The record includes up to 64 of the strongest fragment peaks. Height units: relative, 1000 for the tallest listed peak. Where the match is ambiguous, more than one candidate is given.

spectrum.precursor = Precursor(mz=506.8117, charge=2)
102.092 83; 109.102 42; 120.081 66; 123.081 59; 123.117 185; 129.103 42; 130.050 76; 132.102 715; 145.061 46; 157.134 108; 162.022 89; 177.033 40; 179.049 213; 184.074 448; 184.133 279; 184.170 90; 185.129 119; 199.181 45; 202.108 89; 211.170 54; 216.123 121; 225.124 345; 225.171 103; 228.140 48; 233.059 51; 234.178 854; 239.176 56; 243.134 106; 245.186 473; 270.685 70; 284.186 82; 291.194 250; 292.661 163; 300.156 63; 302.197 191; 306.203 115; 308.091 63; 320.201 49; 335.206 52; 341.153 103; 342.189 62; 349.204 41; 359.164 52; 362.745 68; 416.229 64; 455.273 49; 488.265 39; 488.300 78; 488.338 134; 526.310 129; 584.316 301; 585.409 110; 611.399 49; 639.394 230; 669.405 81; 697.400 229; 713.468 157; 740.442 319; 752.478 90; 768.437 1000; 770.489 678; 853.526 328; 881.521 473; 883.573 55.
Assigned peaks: 130.050: b1, 132.102: y1, 157.134: internal LA-CO, 185.129: internal LA, 225.124: b2-H2O, 243.134: b2, 245.186: y2, 292.661: b5++, 300.156: b3, 342.189: internal GQR, 349.204: b6++, 455.273: internal LGQR, 584.316: b5, 585.409: y5, 669.405: a6, 697.400: b6, 713.468: y6, 740.442: a7, 768.437: b7, 770.489: y7, 853.526: a8, 881.521: b8, 883.573: y8
Possible sequences:
1. [Acetyl]-SLGQRLALL	confident
Chemical formula: C45H81N13O13
Calculated mass: 1011.6077 Da
Intensity explained: 55%
Backbone bonds with an ion: 8 of 8
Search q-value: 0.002
Source protein: Sphingosine-1-phosphate phosphatase 1 (Sgpp1, Q9JI99)
Residues: 2-10
Protein's organism: Mus musculus
Order not shown by the fragments: none

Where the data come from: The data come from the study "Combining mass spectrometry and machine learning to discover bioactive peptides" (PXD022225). Sampled organism(s): Mus musculus. The peptides were not produced by a protease digestion step. How were the ions fragmented? By HCD.